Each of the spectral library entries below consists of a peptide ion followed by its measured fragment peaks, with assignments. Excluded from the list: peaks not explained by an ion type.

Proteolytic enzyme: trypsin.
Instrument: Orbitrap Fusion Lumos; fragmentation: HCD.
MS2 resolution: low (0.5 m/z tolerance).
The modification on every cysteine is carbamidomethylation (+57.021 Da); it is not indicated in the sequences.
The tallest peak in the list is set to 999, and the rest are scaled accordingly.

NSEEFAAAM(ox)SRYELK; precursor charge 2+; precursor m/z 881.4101
147.15 | 342 [y1] / 202.11 | 450 [b2] / 260.23 | 485 [y2] / 303.02 | 999 [a3] / 313.24 | 394 [b3-18] / 331.23 | 318 [b3]
443.20 | 298 [b4-17] / 460.20 | 432 [b4] / 652.12 | 492 [y11(2+)] / 749.35 | 447 [b7] / 781.13 | 567 [y13(2+)] / 824.59 | 467 [y14(2+)]
949.48 | 465 [b9-18] / 1013.58 | 491 [y8] / 1084.59 | 626 [y9] / 1085.51 | 341 [y9+i] / 1155.58 | 862 [y10] / 1156.58 | 430 [y10+i]
1302.66 | 466 [y11] / 1431.69 | 401 [y12] / 1502.68 | 422 [b13]
P(correct): 99%

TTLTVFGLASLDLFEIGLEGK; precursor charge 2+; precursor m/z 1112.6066
185.28 | 184 [b2-18] / 203.29 | 288 [b2] / 204.33 | 403 [y2] / 298.36 | 568 [b3-18] / 315.31 | 207 [y3-18] / 316.35 | 260 [b3]
333.39 | 274 [y3] / 399.36 | 999 [b4-18] / 417.44 | 388 [b4] / 446.41 | 179 [y4] / 498.46 | 548 [b5-18] / 503.45 | 909 [y5]
516.47 | 185 [b5] / 616.51 | 493 [y6] / 745.56 | 367 [y7] / 892.65 | 235 [y8] / 1005.68 | 208 [y9] / 1120.72 | 250 [y10]
1320.85 | 387 [y12] / 1391.87 | 361 [y13] / 1561.97 | 216 [y15]
P(correct): 99%

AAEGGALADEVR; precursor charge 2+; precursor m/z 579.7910
143.08 | 411 [b2] / 175.14 | 114 [y1] / 244.16 | 84 [a3] / 272.12 | 159 [b3] / 274.21 | 160 [y2] / 368.22 | 116 [b5-18]
386.21 | 119 [b5] / 403.21 | 161 [y3] / 429.29 | 72 [a6] / 439.34 | 73 [b6-18] / 457.19 | 118 [b6] / 518.28 | 289 [y4]
519.33 | 85 [y4+i] / 570.35 | 115 [b7] / 589.30 | 762 [y5] / 590.30 | 228 [y5+i] / 702.41 | 667 [y6] / 703.37 | 208 [y6+i]
773.47 | 258 [y7] / 774.51 | 98 [y7+i] / 830.44 | 409 [y8] / 831.52 | 152 [y8+i] / 887.48 | 999 [y9] / 888.47 | 428 [y9+i]
998.47 | 112 [y10-18] / 1016.50 | 392 [y10] / 1017.52 | 156 [y10+i]
P(correct): 99%

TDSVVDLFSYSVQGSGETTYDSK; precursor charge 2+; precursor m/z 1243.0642
217.20 | 168 [b2] / 234.26 | 316 [y2] / 286.24 | 482 [b3-18] / 304.26 | 346 [b3] / 349.31 | 287 [y3] / 375.31 | 156 [a4]
385.30 | 604 [b4-18] / 403.30 | 393 [b4] / 484.31 | 156 [b5-18] / 502.40 | 166 [b5] / 512.36 | 288 [y4] / 599.39 | 254 [b6-18]
613.42 | 519 [y5] / 614.43 | 162 [y5+i] / 617.40 | 401 [b6] / 618.36 | 127 [b6+i] / 712.47 | 277 [b7-18] / 713.48 | 117 [b7-18+i]
714.44 | 413 [y6] / 715.40 | 167 [y6+i] / 730.48 | 260 [b7] / 843.49 | 122 [y7] / 859.54 | 124 [b8-18] / 877.55 | 163 [b8]
900.50 | 363 [y8] / 901.47 | 164 [y8+i] / 987.54 | 246 [y9] / 988.47 | 121 [y9+i] / 1044.53 | 999 [y10] / 1045.54 | 511 [y10+i]
1154.60 | 169 [y11-18] / 1155.59 | 538 [y11-17] / 1156.57 | 315 [y11-17+i] / 1172.58 | 501 [y11] / 1173.57 | 279 [y11+i] / 1271.66 | 386 [y12]
1272.61 | 247 [y12+i] / 1358.68 | 969 [y13] / 1359.68 | 703 [y13+i] / 1521.72 | 431 [y14] / 1522.73 | 441 [y14+i] / 1608.77 | 962 [y15]
1609.74 | 818 [y15+i] / 1755.79 | 590 [y16] / 1756.81 | 590 [y16+i] / 1868.85 | 139 [y17] / 1869.83 | 145 [y17+i]
P(correct): 99%